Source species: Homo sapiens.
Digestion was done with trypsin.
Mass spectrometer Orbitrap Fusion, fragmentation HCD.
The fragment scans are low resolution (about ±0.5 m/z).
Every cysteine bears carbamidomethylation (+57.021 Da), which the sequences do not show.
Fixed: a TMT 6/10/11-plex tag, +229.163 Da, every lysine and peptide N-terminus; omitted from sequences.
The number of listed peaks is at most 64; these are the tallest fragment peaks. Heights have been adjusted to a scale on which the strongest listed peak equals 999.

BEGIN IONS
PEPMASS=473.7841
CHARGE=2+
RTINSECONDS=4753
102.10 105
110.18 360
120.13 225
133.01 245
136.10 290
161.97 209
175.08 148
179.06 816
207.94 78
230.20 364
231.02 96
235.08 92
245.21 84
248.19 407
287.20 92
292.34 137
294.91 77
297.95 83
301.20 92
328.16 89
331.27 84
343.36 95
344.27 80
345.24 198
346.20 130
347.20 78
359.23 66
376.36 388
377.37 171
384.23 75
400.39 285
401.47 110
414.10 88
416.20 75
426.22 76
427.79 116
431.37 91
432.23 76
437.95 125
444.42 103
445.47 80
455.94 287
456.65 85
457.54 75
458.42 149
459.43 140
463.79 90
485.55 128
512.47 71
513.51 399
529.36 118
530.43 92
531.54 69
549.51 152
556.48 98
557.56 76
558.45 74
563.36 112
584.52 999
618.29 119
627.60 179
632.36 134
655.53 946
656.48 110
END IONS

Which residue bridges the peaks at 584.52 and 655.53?
Here the gap is 71.01, a match for alanine (A) with its residue mass of 71.04.

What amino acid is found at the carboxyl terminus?
C, cysteine.

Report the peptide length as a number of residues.
It contains 7 residues.

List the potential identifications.
GILAAIC [90%]; alternatively GLIAAIC [10%]

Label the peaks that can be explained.
b4 at 584.52 | b5 at 655.53 | y1 at 179.06 | b3 at 513.51 | b2 at 400.39 | y3-H2O at 345.24 | y2 at 292.34 | a3 at 485.55 | b2 M+1 at 401.47 | b5 M+1 at 656.48 | b1 at 287.20

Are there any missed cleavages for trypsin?
No missed sites.

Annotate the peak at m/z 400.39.
What appears at m/z 400.39 is b2, namely the first 2 residues (GI), charge 1+.

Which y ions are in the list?
y1 and y2.

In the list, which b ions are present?
b1, b2, b3, b4 and b5.